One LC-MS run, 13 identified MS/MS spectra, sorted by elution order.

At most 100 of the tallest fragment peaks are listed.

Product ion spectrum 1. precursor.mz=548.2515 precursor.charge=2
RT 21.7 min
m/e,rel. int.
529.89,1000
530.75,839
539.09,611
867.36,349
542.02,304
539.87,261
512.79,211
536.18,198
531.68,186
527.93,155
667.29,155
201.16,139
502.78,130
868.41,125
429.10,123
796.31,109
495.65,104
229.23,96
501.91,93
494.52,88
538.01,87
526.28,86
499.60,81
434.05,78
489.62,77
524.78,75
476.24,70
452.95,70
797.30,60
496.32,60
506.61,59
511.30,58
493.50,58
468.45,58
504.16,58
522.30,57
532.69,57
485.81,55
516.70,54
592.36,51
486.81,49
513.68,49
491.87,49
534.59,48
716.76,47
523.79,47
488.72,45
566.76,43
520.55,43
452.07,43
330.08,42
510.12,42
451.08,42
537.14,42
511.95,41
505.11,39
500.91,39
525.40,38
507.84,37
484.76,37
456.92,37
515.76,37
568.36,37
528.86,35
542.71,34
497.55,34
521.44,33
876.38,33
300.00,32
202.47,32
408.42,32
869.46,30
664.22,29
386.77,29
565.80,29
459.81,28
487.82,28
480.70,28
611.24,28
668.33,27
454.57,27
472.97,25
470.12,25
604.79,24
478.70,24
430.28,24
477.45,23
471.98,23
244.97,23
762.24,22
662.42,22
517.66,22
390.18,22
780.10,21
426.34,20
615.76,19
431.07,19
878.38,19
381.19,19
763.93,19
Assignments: 390.18 (y3+ +NEK), 667.29 (y5+ +YN), 796.31 (y6+ +E), 867.36 (y7+ +A), 229.23 (b2+ +DI), 429.10 (b4+ +AE), 201.16 (a2+), 539.09 (parent-H2O++), 430.28 (b4+ 13C), 668.33 (y5+ 13C), 797.30 (y6+ 13C), 868.41 (y7+ 13C)
Proposed sequence: DIAEYNNEK, 95%

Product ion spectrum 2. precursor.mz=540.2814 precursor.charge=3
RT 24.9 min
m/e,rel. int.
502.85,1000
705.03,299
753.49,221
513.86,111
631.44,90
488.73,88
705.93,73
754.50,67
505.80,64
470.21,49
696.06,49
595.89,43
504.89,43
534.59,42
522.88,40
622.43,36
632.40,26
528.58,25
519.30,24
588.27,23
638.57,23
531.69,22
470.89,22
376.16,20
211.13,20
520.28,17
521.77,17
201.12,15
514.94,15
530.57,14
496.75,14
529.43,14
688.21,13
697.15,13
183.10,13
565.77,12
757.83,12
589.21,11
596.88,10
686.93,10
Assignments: 376.16 (y4+), 588.27 (y6+ +PD), 595.89 (y11++), 631.44 (y12++ +A), 705.03 (y13++ +F), 753.49 (y14++ +P), 502.85 (y14+++), 211.13 (b2+ +IP), 589.21 (y6+ 13C)
Proposed sequence: IPFAVC(+57.02)TNKPDSAAK, 99%

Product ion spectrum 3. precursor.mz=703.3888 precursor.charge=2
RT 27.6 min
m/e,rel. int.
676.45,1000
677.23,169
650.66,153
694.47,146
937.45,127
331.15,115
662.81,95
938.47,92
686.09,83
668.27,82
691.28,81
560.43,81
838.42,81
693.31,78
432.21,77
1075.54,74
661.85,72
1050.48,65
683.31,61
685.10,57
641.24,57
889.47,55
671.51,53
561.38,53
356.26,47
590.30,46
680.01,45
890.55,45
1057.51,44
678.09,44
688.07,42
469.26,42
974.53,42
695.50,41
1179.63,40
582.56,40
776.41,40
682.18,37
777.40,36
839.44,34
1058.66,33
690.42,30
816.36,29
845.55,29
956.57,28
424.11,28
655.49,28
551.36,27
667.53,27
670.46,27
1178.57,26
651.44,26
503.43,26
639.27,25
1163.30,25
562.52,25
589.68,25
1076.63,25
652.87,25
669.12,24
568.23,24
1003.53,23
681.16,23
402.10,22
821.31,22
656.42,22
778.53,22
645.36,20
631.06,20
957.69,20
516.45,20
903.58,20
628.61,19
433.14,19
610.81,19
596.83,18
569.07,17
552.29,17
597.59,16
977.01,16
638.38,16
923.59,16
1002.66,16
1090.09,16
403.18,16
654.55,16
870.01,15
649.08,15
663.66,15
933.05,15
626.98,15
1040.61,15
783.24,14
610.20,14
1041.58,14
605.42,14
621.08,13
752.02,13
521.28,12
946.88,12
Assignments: 331.15 (y3+ +PSK), 432.21 (y4+ +T), 590.30 (y6+ +SA), 691.28 (y7+ +T), 838.42 (y8+ +F), 937.45 (y9+ +V), 1050.48 (y10+ +I), 1178.57 (y11+ +Q), 356.26 (b3+ +INQ), 469.26 (b4+ +I), 568.23 (b5+ +V), 816.36 (b7+ +FT), 974.53 (b9+ +SA), 1075.54 (b10+ +T), 551.36 (b5-NH3+), 956.57 (b9-H2O+), 1057.51 (b10-H2O+), 694.47 (parent-H2O++), 433.14 (y4+ 13C), 839.44 (y8+ 13C), 938.47 (y9+ 13C), 957.69 (b9-H2O+ 13C), 1058.66 (b10-H2O+ 13C), 1076.63 (b10+ 13C)
Proposed sequence: INQIVFTSATPSK, 99%

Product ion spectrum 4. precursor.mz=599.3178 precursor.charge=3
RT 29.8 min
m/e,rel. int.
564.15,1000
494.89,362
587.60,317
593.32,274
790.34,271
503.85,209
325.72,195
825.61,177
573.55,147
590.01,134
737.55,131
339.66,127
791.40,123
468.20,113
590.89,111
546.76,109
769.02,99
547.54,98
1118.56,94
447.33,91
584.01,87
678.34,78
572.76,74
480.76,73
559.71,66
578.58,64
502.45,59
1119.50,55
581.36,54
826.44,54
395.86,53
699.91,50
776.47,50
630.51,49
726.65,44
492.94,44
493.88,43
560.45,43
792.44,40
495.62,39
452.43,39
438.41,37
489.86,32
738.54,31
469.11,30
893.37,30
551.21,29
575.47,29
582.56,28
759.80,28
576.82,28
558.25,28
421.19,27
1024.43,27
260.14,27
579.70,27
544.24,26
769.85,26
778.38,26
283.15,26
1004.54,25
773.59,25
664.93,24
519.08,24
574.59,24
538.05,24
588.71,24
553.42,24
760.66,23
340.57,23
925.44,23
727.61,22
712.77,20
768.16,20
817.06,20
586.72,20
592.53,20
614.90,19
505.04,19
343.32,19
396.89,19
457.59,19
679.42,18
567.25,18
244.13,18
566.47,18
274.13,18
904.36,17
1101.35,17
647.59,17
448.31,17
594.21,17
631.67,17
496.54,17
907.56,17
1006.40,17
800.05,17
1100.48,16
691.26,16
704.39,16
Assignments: 260.14 (y2+ +LK), 502.45 (y4+ +EI), 790.34 (y6+ +C(+57.02)Q), 452.43 (y7++ +I), 1004.54 (y8+ +T), 1118.56 (y9+ +N), 664.93 (y11++ +PI), 468.20 (b4+), 678.34 (b6+ +PI), 339.66 (b6++), 893.37 (b8+ +NT), 447.33 (b8++), 503.85 (b9++ +I), 584.01 (b10++ +C(+57.02)), 769.02 (b13++ +QEI), 825.61 (b14++ +L), 494.89 (b9-H2O++), 593.32 (parent-H2O+++), 469.11 (b4+ 13C), 679.42 (b6+ 13C), 791.40 (y6+ 13C), 1119.50 (y9+ 13C)
Proposed sequence: HTTQPINTIC(+57.02)QEILK, 99%

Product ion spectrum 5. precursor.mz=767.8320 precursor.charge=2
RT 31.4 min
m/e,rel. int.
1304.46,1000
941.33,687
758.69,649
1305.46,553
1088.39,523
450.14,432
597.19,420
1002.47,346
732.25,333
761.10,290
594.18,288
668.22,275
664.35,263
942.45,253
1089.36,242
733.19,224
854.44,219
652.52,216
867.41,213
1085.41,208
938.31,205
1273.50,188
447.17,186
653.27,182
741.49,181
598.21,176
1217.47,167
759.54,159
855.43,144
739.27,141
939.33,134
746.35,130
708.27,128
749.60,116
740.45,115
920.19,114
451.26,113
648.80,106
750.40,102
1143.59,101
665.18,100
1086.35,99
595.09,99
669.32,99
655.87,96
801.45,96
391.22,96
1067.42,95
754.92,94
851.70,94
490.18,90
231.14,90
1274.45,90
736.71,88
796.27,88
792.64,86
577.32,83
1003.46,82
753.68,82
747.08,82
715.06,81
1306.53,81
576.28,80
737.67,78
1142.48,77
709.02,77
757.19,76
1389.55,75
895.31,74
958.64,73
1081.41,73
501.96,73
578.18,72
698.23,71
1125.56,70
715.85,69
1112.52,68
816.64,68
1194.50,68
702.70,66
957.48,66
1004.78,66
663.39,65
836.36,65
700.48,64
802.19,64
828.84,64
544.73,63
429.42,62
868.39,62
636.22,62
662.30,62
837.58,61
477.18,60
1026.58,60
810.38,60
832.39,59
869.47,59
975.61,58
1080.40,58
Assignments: 450.14 (y4+), 597.19 (y5+ +F), 668.22 (y6+ +A), 739.27 (y7+ +A), 854.44 (y8+ +D), 941.33 (y9+ +S), 1088.39 (y10+ +F), 544.73 (y10++), 1217.47 (y11+ +E), 1304.46 (y12+ +S), 231.14 (b2+ +MV), 447.17 (b4+ +SE), 594.18 (b5+ +F), 796.27 (b7+ +SD), 867.41 (b8+ +A), 938.31 (b9+ +A), 1085.41 (b10+ +F), 1142.48 (b11+ +G), 1273.50 (b12+ +M), 836.36 (y8-H2O+), 576.28 (b5-H2O+), 1067.42 (b10-H2O+), 653.27 (a6+), 758.69 (parent-H2O++), 451.26 (y4+ 13C), 595.09 (b5+ 13C), 598.21 (y5+ 13C), 669.32 (y6+ 13C), 855.43 (y8+ 13C), 868.39 (b8+ 13C), 939.33 (b9+ 13C), 942.45 (y9+ 13C), 1086.35 (b10+ 13C), 1089.36 (y10+ 13C), 1274.45 (b12+ 13C), 1305.46 (y12+ 13C)
Proposed sequence: MVSEFSDAAFGMDK, 99%

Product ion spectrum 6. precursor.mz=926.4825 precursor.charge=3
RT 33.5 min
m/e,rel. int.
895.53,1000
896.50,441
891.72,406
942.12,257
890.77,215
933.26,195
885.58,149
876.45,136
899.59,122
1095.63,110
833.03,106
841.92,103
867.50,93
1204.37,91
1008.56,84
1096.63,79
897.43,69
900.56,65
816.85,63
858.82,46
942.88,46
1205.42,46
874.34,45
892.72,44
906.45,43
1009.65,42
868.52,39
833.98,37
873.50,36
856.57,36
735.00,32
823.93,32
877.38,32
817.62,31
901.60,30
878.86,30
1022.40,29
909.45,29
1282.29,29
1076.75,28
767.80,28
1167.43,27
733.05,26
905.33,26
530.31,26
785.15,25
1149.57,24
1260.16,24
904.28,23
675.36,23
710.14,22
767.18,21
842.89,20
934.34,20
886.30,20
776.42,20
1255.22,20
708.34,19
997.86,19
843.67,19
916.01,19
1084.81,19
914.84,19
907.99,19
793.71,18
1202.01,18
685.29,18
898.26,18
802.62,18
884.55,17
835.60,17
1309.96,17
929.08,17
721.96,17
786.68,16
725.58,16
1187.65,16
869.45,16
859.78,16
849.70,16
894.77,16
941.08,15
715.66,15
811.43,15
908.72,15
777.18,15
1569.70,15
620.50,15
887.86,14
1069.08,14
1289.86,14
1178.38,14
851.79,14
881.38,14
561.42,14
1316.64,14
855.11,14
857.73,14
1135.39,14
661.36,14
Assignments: 895.53 (y9+), 1008.56 (y10+ +I), 1095.63 (y11+ +S), 1022.40 (b9+), 1282.29 (b11+ +PY), 735.00 (b13++ +SV), 841.92 (b15++ +TL), 885.58 (b16++ +S), 942.12 (b17++ +I), 833.03 (b15-H2O++), 876.45 (b16-H2O++ or b8-H2O+), 896.50 (y9+ 13C), 1009.65 (y10+ 13C), 1096.63 (y11+ 13C)
Proposed sequence: AQDAPC(+57.02)HNQPYSVTLSIPPSAAIVLK, 90%

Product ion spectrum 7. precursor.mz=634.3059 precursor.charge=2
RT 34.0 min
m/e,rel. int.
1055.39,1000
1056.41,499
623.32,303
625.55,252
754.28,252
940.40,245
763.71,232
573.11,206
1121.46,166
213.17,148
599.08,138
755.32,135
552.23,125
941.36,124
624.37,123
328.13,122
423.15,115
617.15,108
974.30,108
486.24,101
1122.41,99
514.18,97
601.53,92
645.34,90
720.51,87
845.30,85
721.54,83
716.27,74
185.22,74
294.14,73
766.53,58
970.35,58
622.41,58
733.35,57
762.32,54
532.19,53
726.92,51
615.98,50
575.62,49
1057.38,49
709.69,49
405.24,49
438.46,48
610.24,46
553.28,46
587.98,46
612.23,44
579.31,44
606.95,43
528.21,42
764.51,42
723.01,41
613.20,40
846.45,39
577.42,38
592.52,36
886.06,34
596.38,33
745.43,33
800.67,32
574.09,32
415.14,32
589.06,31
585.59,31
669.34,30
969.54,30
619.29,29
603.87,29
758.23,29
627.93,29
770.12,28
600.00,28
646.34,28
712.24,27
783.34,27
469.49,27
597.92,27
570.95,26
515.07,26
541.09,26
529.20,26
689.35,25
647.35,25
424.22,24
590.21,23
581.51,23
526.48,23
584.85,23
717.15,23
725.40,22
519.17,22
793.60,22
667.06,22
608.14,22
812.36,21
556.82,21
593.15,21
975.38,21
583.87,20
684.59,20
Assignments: 294.14 (y2+ +FK), 423.15 (y3+ +E), 552.23 (y4+ +E), 623.32 (y5+ +A), 754.28 (y6+ +M), 940.40 (y7+ +W), 1055.39 (y8+ +D), 213.17 (b2+ +VI), 328.13 (b3+ +D), 514.18 (b4+ +W), 645.34 (b5+ +M), 716.27 (b6+ +A), 845.30 (b7+ +E), 974.30 (b8+ +E), 1121.46 (b9+ +F), 486.24 (a4+), 625.55 (parent-H2O++), 424.22 (y3+ 13C), 515.07 (b4+ 13C), 553.28 (y4+ 13C), 624.37 (y5+ 13C), 646.34 (b5+ 13C), 717.15 (b6+ 13C), 755.32 (y6+ 13C), 846.45 (b7+ 13C), 941.36 (y7+ 13C), 975.38 (b8+ 13C), 1056.41 (y8+ 13C), 1122.41 (b9+ 13C)
Proposed sequence: VIDWMAEEFK, 99%

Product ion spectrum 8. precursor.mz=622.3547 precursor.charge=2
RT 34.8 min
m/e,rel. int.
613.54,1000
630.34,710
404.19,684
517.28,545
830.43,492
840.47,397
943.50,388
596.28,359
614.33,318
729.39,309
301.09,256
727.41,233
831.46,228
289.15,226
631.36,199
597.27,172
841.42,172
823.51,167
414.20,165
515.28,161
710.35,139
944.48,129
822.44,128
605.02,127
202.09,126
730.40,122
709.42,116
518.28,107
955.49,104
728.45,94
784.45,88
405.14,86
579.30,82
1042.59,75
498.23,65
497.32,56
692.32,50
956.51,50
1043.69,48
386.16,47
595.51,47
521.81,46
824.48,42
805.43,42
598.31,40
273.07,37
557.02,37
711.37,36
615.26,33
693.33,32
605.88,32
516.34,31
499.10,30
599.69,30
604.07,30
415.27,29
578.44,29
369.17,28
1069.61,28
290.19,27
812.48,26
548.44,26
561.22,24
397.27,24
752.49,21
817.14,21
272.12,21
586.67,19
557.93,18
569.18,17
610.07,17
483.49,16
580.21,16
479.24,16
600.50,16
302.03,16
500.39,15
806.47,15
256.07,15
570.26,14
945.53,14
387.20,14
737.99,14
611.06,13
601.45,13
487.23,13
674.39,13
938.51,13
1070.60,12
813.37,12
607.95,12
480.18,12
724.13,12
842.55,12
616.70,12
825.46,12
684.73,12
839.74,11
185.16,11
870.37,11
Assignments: 289.15 (y2+ +NR), 404.19 (y3+ +D), 517.28 (y4+ +L), 630.34 (y5+ +I), 729.39 (y6+ +V), 830.43 (y7+ +T), 943.50 (y8+ +L), 1042.59 (y9+ +V), 521.81 (y9++), 579.30 (y10++ +N), 202.09 (b2+ +SN), 301.09 (b3+ +V), 414.20 (b4+ +L), 515.28 (b5+ +T), 727.41 (b7+ +VI), 840.47 (b8+ +L), 955.49 (b9+ +D), 1069.61 (b10+ +N), 272.12 (y2-NH3+), 397.27 (b4-NH3+), 497.32 (b5-H2O+), 498.23 (b5-NH3+), 596.28 (b6-H2O+), 709.42 (b7-H2O+), 710.35 (b7-NH3+), 822.44 (b8-H2O+), 823.51 (b8-NH3+), 273.07 (a3+), 613.54 (parent-H2O++), 405.14 (y3+ 13C), 415.27 (b4+ 13C), 516.34 (b5+ 13C), 518.28 (y4+ 13C), 631.36 (y5+ 13C), 728.45 (b7+ 13C), 730.40 (y6+ 13C), 824.48 (b8-NH3+ 13C), 831.46 (y7+ 13C), 841.42 (b8+ 13C), 944.48 (y8+ 13C), 956.51 (b9+ 13C), 1043.69 (y9+ 13C), 1070.60 (b10+ 13C)
Proposed sequence: SNVLTVILDNR, 99%

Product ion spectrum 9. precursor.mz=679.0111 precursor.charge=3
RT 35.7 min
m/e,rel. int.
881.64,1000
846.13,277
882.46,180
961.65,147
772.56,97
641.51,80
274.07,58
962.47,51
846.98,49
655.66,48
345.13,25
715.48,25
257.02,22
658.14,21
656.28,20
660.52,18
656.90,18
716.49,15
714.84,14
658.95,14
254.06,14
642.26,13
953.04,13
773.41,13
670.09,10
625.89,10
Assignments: 772.56 (y13++), 846.13 (y14++ +F), 881.64 (y15++ +A), 961.65 (y16++ +C(+57.02)), 641.51 (y16+++), 274.07 (b2+ +IC(+57.02)), 345.13 (b3+ +A)
Proposed sequence: IC(+57.02)AFDINEEVLEDALRK, 90%

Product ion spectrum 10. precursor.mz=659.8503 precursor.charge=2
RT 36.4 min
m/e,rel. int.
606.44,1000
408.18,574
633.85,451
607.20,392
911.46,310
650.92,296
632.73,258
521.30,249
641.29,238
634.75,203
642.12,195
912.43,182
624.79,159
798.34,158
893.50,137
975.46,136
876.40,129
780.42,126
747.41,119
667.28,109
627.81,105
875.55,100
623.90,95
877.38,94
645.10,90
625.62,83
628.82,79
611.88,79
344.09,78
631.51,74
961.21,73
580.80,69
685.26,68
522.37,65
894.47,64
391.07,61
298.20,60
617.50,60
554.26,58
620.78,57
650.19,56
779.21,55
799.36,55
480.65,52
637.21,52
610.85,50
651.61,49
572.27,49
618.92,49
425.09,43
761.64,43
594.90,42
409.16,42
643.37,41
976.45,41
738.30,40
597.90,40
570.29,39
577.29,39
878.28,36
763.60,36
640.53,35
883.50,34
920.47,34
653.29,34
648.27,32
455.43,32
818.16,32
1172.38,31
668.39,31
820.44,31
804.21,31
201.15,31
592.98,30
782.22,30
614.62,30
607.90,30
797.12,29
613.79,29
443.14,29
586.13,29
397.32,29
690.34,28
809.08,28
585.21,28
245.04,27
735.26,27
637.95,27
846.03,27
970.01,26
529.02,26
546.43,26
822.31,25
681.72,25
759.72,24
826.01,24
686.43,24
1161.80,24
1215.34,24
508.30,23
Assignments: 408.18 (y3+ +NM(+15.99)K), 521.30 (y4+ +L), 747.41 (y6+ +IL), 876.40 (y7+ +E), 975.46 (y8+ +V), 245.04 (b2+ +ED), 344.09 (b3+ +V), 443.14 (b4+ +V), 572.27 (b5+ +E), 685.26 (b6+ +I), 798.34 (b7+ +L), 911.46 (b8+ +L), 425.09 (b4-H2O+), 554.26 (b5-H2O+), 667.28 (b6-H2O+), 780.42 (b7-H2O+), 893.50 (b8-H2O+), 883.50 (a8+), 650.92 (parent-H2O++), 409.16 (y3+ 13C), 522.37 (y4+ 13C), 668.39 (b6-H2O+ 13C), 686.43 (b6+ 13C), 799.36 (b7+ 13C), 894.47 (b8-H2O+ 13C), 912.43 (b8+ 13C), 976.45 (y8+ 13C)
Proposed sequence: EDVVEILLNM(+15.99)K, 99%

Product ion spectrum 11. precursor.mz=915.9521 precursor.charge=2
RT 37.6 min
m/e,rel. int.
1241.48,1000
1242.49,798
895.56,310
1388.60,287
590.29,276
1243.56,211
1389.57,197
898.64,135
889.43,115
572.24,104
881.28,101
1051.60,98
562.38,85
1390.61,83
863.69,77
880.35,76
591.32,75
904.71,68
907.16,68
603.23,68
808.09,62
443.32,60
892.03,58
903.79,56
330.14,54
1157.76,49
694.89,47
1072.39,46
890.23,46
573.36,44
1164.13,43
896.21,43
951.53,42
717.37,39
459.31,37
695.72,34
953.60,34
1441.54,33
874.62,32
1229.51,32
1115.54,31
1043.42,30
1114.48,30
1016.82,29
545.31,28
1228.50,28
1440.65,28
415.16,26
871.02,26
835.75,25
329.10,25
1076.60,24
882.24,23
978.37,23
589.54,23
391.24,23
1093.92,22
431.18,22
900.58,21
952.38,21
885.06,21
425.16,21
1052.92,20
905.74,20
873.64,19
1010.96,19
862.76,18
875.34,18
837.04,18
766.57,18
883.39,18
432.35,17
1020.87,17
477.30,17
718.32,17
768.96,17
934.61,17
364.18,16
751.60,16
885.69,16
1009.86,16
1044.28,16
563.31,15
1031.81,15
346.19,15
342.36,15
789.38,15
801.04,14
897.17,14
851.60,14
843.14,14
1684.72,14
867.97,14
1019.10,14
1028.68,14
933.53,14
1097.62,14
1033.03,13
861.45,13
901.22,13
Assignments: 391.24 (y3+ +PFK), 603.23 (y5+ +PD), 717.37 (y6+ +N), 880.35 (y7+ +Y), 1043.42 (y8+ +Y), 1241.48 (y10+ +PT), 1388.60 (y11+ +F), 694.89 (y11++), 808.09 (y13++ +LL), 330.14 (b3+ +TDL), 443.32 (b4+ +L), 590.29 (b5+ +F), 951.53 (b8+ +PTY), 1114.48 (b9+ +Y), 1228.50 (b10+ +N), 1440.65 (b12+ +PD), 1684.72 (b14+ +PF), 425.16 (b4-H2O+), 572.24 (b5-H2O+), 415.16 (a4+), 562.38 (a5+), 573.36 (b5-H2O+ 13C), 591.32 (b5+ 13C), 718.32 (y6+ 13C), 952.38 (b8+ 13C), 1044.28 (y8+ 13C), 1242.49 (y10+ 13C), 1389.57 (y11+ 13C)
Proposed sequence: TDLLFPTYYNPDPFK, 99%

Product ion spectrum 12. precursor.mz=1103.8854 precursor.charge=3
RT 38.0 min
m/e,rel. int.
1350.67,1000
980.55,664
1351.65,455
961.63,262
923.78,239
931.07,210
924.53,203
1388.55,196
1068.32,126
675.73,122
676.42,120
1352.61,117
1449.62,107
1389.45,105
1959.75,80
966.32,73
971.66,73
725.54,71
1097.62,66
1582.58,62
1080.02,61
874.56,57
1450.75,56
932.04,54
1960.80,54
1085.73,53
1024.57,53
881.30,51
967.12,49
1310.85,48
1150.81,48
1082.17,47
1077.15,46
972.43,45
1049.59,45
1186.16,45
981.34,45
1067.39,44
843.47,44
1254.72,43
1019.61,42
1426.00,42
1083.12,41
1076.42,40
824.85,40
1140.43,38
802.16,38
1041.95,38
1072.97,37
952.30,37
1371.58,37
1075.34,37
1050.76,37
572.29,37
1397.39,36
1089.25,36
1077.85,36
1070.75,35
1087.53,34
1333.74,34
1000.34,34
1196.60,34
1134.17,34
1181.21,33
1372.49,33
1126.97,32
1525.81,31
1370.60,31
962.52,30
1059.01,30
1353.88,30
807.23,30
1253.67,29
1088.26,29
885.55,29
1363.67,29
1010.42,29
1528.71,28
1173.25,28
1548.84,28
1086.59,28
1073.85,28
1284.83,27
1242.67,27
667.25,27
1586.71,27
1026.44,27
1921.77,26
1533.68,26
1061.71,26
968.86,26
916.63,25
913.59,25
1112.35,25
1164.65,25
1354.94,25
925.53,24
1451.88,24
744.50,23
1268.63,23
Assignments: 923.78 (y9+), 1010.42 (y10+ +S), 1097.62 (y11+ +S), 1196.60 (y12+ +V), 1253.67 (y13+ +G), 1350.67 (y14+ +P), 675.73 (y14++), 1449.62 (y15+ +V), 725.54 (y15++), 1548.84 (y16+ +V), 961.63 (y19++ +PFE), 1388.55 (b11+), 931.07 (b15++), 1959.75 (b16+ +V), 980.55 (b16++), 1525.81 (b28++), 1351.65 (y14+ 13C), 1389.45 (b11+ 13C), 1450.75 (y15+ 13C), 1960.80 (b16+ 13C)
Proposed sequence: EQMDRLEEEDIPFEVVPGVSSFTASASVLK, 90%

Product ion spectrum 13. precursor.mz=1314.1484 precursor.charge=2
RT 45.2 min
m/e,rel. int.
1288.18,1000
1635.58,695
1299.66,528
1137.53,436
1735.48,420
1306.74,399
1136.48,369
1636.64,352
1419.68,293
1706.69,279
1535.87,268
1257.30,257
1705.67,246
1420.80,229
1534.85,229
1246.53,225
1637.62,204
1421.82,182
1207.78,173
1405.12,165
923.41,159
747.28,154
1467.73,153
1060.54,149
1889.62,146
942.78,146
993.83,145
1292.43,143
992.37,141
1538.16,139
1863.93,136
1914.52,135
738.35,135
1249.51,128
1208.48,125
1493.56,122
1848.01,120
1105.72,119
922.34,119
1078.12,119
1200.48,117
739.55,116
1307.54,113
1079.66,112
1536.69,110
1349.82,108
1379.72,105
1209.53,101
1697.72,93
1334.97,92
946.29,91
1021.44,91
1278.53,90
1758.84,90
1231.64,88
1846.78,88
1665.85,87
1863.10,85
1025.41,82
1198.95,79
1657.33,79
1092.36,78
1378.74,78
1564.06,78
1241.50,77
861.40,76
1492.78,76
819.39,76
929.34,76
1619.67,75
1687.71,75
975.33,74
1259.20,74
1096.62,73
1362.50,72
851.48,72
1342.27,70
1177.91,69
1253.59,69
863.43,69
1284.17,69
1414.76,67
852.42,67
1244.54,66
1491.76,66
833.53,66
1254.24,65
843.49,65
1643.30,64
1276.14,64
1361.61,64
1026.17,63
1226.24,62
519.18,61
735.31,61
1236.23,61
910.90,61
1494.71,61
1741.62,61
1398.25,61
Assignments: 738.35 (y6+), 851.48 (y7+ +I), 922.34 (y8+ +A), 1021.44 (y9+ +V), 1136.48 (y10+ +D), 1249.51 (y11+ +I), 1306.74 (y12+ +G), 1419.68 (y13+ +L), 1534.85 (y14+ +D), 1635.58 (y15+ +T), 1863.10 (y17+ +QV), 992.37 (b10+), 1208.48 (b12+ +TD), 1378.74 (b14+ +LG), 1491.76 (b15+ +I), 1705.67 (b17+ +DV), 1231.64 (y11-H2O+), 747.28 (b8-H2O+), 975.33 (b10-NH3+), 1361.61 (b14-NH3+), 1687.71 (b17-H2O+), 1758.84 (b18-H2O+), 1209.53 (b12+ 13C), 1420.80 (y13+ 13C), 1492.78 (b15+ 13C), 1535.87 (y14+ 13C), 1636.64 (y15+ 13C), 1706.69 (b17+ 13C)
Proposed sequence: SMAEAAGFQVTDLGIDVAIDTFVEK, 90%

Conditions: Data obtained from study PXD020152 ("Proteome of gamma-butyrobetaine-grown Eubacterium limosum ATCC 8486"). Taxon: Eubacterium limosum. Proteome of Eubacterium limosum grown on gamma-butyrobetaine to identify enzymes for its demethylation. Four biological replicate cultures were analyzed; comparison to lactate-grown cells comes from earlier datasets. Digestion protease: trypsin. Measurements were performed with Orbitrap Fusion as the instrument. Expect fragment mass errors of up to 0.5 m/z.